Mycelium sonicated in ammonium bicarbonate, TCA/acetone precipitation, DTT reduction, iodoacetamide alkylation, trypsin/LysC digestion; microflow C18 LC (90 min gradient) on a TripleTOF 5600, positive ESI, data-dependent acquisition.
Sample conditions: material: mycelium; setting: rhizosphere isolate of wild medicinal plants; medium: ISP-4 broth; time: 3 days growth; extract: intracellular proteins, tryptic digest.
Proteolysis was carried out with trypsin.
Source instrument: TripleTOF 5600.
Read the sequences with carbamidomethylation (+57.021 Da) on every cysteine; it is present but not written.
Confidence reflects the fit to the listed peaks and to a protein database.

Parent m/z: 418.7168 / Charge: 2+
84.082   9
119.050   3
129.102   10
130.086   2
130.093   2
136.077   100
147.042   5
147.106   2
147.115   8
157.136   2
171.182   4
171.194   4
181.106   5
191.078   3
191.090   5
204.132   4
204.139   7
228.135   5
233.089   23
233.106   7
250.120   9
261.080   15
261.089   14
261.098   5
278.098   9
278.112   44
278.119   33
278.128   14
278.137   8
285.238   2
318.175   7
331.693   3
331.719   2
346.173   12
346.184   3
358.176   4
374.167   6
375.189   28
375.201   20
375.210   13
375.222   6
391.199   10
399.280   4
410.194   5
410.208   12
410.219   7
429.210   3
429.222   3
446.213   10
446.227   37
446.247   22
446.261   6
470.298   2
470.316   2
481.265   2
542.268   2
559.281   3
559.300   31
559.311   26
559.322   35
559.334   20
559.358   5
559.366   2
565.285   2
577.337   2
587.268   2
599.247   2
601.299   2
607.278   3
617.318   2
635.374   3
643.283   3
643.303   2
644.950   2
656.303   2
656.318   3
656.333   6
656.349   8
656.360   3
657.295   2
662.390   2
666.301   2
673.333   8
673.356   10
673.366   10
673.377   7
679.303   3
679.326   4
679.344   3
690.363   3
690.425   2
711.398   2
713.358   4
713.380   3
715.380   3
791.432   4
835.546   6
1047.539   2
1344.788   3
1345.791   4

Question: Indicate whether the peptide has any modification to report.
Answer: Negative.

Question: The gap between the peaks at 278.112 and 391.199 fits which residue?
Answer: The gap equals 113.087 and corresponds to leucine or isoleucine (L/I), which has a residue mass of 113.084.

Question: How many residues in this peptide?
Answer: Length: 8 residues.

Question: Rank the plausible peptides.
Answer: YNLAGNGK (99%)

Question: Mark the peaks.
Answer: 147.115 [y1], 204.132 [y2], 318.175 [y3], 375.201 [y4], 446.227 [y5], 559.322 [y6], 673.366 [y7], 278.112 [b2], 391.199 [b3], 129.102 [y1-H2O], 130.086 [y1-NH3], 358.176 [y4-NH3], 429.210 [y5-NH3], 656.333 [y7-NH3], 261.089 [b2-NH3], 374.167 [b3-NH3], 250.120 [a2], 410.208 [precursor-NH3 2+], 84.082 [Imm-K-NH3], 136.077 [Imm-Y]

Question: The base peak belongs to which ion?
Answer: The annotation at m/z 136.077 is Imm-Y, which stands for the immonium ion of tyrosine.

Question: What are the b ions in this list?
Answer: b2 and b3.